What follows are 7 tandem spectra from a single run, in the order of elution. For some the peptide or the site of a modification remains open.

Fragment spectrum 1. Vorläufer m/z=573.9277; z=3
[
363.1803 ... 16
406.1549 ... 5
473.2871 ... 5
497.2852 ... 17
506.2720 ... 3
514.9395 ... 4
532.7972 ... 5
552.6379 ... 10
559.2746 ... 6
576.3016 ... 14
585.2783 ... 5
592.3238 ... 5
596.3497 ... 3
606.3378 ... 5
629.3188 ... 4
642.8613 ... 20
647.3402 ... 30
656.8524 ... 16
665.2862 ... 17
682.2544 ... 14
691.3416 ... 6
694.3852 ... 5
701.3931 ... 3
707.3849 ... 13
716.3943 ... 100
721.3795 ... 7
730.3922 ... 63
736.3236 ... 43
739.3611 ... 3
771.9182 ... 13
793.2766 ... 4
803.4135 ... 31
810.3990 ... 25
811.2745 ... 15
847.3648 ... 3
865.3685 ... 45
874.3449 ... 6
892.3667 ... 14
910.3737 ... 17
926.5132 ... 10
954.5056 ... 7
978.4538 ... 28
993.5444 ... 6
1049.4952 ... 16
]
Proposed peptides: {"DLKEGDEVYANVSEK with an aluminium ion in place of three protons (+23.958 Da); the site is not settled": 0.40}
Matched peaks: y3 363.1803; y5 576.3016; y6 647.3402; y7 810.3990; b6 682.2544; b7^2 406.1549; b8 910.3737; y5-17 559.2746; y6-18 629.3188; b8-18 892.3667

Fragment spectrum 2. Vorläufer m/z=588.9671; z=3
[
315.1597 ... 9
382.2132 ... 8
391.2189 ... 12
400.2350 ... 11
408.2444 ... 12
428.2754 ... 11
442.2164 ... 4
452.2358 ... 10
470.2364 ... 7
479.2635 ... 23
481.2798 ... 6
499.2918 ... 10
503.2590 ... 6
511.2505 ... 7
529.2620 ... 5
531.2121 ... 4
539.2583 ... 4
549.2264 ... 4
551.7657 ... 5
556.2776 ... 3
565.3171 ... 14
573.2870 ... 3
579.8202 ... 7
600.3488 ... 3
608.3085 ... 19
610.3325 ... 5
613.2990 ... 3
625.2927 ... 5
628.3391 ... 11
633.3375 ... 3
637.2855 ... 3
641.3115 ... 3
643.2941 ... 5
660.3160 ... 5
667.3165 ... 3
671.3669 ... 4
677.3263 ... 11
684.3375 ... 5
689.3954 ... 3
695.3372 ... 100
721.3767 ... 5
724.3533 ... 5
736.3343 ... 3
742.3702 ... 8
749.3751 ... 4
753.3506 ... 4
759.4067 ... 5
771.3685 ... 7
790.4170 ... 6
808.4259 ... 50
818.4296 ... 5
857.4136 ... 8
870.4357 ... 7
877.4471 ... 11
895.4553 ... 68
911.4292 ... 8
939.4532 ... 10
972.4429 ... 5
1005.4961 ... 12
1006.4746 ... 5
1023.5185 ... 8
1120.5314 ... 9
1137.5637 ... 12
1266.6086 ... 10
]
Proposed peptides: {"VSAGLAENQSLSEAW(kyn)AK": 0.85}
Protein's organism: Arabidopsis thaliana
Matched peaks: y4 479.2635; y5 608.3085; y6 695.3372; y7 808.4259; y8 895.4553; y9 1023.5185; y10 1137.5637; y11 1266.6086; b6 499.2918; b7 628.3391; b8 742.3702; b9 870.4357; y6-18 677.3263; y7-18 790.4170; y8-18 877.4471; y9-18 1005.4961; y9-17 1006.4746; y9-18^2 503.2590; y10-17 1120.5314; y11-17^2 625.2927; y12-18^2 660.3160; b6-18 481.2798; b7-18 610.3325; b10-18 939.4532

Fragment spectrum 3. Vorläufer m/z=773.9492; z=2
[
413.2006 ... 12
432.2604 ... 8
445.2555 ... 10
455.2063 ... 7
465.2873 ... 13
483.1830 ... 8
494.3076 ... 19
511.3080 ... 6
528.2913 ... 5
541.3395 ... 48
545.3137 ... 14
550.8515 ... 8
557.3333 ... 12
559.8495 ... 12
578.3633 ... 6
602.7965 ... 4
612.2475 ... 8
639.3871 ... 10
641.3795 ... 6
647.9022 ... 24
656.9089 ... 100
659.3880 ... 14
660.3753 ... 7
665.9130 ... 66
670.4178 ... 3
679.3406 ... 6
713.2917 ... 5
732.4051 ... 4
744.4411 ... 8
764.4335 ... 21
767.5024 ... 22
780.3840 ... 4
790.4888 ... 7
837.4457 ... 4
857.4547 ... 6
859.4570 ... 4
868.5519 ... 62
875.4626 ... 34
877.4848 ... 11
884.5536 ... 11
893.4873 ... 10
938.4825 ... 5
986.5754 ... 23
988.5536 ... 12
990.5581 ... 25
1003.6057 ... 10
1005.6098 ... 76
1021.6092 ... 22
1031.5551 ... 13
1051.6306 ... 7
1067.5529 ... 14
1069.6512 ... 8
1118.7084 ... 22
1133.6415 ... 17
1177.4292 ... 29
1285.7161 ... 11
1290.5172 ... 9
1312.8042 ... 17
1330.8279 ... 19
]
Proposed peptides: {"SEP(ox)VIHTLLPLSPK": 0.45, "SEPVIH(ox)TLLPLSPK": 0.30}
Positional isomers that this scan does not fully resolve.
Matched peaks (first sequence): y5 541.3395; y7 767.5024; y8 868.5519; y9 1005.6098; y10 1118.7084; y10^2 559.8495; y12 1330.8279; y12^2 665.9130; b6 679.3406; b7 780.3840; b8 893.4873; y9-18^2 494.3076; y10-18^2 550.8515; y12-18 1312.8042; y12-18^2 656.9089; b8-18 875.4626; b9-18 988.5536; b12-18 1285.7161

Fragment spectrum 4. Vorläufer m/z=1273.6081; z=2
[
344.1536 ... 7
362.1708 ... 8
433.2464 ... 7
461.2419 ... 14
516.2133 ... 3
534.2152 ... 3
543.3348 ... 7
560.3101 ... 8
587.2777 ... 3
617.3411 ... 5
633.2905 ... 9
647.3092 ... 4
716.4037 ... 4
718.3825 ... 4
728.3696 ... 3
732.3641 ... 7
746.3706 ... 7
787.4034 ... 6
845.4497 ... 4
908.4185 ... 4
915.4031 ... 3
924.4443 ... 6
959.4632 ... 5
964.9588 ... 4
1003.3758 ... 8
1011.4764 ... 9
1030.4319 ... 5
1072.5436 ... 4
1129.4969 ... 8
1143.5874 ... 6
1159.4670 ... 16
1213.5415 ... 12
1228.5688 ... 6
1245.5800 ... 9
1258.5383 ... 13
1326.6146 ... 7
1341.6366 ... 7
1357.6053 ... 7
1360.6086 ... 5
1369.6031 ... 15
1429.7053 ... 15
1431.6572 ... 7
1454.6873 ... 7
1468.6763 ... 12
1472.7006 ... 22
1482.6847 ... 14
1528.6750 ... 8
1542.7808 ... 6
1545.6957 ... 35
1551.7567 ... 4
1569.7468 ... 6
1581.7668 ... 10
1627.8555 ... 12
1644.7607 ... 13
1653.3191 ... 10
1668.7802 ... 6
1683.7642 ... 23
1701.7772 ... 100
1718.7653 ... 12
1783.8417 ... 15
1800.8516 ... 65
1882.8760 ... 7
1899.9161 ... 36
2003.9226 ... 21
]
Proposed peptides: {"GDIPTYVVGVNADAYSHDEPIISN": 0.90}
Matched peaks: y7 787.4034; y8 924.4443; y9 1011.4764; y11 1245.5800; y12 1360.6086; y13 1431.6572; y14 1545.6957; y15 1644.7607; y16 1701.7772; y17 1800.8516; y18 1899.9161; b6 647.3092; b7 746.3706; b8 845.4497; b19 2003.9226; y11-17 1228.5688; y14-17 1528.6750; y16-18 1683.7642; y17-17 1783.8417; y18-17 1882.8760; b7-18 728.3696; a7 718.3825; int(PTY) 362.1708; int(PTYV) 461.2419; int(PTYVV) 560.3101

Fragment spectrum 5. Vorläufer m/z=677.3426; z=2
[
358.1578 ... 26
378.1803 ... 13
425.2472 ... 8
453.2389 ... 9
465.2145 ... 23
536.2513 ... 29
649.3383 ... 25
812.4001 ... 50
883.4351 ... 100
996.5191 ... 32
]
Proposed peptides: {"EDLIAYLASGC(pam)K": 0.75}
Matched peaks: y3 378.1803; y4 465.2145; y5 536.2513; y6 649.3383; y7 812.4001; y8 883.4351; y9 996.5191; b3 358.1578; b4-18 453.2389

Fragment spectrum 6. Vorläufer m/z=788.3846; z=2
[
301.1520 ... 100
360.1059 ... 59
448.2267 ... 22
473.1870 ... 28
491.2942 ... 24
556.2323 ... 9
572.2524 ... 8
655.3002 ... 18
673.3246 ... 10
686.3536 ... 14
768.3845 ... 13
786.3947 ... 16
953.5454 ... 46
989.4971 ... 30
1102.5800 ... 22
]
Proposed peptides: {"DEDIVTLVDQFPGQ": 0.90}
Matched peaks: y3 301.1520; y4 448.2267; b3 360.1059; b4 473.1870; b5 572.2524; b7 786.3947; b6-18 655.3002; b7-18 768.3845

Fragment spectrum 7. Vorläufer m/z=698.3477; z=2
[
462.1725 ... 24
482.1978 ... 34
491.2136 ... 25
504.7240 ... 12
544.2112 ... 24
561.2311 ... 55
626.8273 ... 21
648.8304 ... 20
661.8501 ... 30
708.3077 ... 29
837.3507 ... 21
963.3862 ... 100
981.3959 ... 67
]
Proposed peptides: {"N(deam)AM(ox)QVFEGSLALV": 0.75}
Matched peaks: b4 462.1725; b5 561.2311; b6 708.3077; b7 837.3507; b9 981.3959; b5-17 544.2112; b9-18 963.3862

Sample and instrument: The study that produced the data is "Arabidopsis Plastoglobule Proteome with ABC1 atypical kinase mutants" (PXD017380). Derived from Arabidopsis thaliana. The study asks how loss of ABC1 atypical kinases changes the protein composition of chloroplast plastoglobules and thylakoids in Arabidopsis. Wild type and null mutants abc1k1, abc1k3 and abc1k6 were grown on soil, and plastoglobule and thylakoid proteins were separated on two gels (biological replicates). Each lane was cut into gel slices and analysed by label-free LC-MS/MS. Recorded for this sample: strain: Col-0; time: 2.5 weeks growth; medium: soil, 16 hour photoperiod. The enzyme used for digestion was trypsin. The instrument was Q Exactive.